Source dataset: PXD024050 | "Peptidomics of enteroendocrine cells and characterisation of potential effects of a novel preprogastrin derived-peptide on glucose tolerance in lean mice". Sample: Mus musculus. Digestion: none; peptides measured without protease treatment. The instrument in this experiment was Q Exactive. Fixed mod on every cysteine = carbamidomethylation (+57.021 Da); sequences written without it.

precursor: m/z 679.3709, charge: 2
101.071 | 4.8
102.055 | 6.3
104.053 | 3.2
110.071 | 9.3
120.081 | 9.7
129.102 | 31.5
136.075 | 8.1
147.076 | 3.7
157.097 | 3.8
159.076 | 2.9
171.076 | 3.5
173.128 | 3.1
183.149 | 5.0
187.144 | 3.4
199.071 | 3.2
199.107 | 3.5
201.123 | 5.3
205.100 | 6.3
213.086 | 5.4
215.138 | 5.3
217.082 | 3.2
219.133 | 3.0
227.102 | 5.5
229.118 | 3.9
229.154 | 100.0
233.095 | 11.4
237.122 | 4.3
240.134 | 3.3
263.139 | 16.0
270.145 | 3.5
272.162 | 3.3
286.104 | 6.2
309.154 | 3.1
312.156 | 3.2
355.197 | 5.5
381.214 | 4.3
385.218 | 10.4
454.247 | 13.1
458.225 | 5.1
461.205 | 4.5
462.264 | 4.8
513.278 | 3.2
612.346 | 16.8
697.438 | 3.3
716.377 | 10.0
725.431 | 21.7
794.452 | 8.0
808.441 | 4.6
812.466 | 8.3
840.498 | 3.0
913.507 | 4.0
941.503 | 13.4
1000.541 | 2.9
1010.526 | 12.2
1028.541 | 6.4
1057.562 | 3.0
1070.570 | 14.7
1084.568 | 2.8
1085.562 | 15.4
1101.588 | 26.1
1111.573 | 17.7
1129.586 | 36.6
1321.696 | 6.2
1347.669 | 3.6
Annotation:
229.154	y2 +PI
385.218	b3 +RID
513.278	b5 +GA
612.346	b6 +V
725.431	b7 +I
812.466	b8 +S
941.503	b9 +E
1028.541	b10 +S
1129.586	b11 +T
794.452	b8-H2O
1010.526	b10-H2O
1111.573	b11-H2O
697.438	a7
913.507	a9
1000.541	a10
1101.588	a11
173.128	int(IS-CO)
199.071	int(SE-H2O)
199.107	int(TP)
201.123	int(IS)
217.082	int(SE)
229.118	int(ID)
102.055	E immonium
Call: RIDGAVISESTPI (near certain)
PTMs: none; Theoretical neutral mass: 1356.7249 Da; Precursor error: +1.7 ppm; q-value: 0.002; Protein's organism: Mus musculus